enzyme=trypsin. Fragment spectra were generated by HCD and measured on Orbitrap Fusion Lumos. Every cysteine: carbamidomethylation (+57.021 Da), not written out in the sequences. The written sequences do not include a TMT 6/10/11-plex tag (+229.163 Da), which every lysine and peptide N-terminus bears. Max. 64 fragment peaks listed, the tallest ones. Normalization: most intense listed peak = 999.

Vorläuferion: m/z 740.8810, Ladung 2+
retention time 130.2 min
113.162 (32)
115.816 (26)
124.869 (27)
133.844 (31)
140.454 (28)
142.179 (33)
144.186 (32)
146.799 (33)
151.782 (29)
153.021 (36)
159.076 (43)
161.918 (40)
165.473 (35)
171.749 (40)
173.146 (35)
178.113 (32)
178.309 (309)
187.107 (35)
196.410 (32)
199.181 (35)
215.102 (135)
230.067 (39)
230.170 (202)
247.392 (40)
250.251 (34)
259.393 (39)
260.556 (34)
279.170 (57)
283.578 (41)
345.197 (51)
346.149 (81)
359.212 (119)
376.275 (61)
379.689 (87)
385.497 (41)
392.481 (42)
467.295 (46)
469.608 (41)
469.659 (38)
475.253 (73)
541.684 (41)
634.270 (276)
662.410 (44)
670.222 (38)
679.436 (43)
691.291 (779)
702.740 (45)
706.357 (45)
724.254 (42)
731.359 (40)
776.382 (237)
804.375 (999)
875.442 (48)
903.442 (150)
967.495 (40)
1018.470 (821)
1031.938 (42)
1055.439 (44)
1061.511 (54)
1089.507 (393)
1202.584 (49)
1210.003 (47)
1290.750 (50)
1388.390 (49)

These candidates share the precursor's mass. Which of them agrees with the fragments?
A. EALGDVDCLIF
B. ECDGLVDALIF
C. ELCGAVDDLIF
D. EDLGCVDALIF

B.

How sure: 0.99
Explained peaks: 279.170 y2; 359.212 b1; 634.270 b3; 691.291 b4; 804.375 b5; 903.442 b6; 1018.470 b7; 1089.507 b8; 1202.584 b9; 776.382 a5; 875.442 a6; 1061.511 a8; 187.107 internal VD-CO; 215.102 internal VD; 230.170 cleaved tag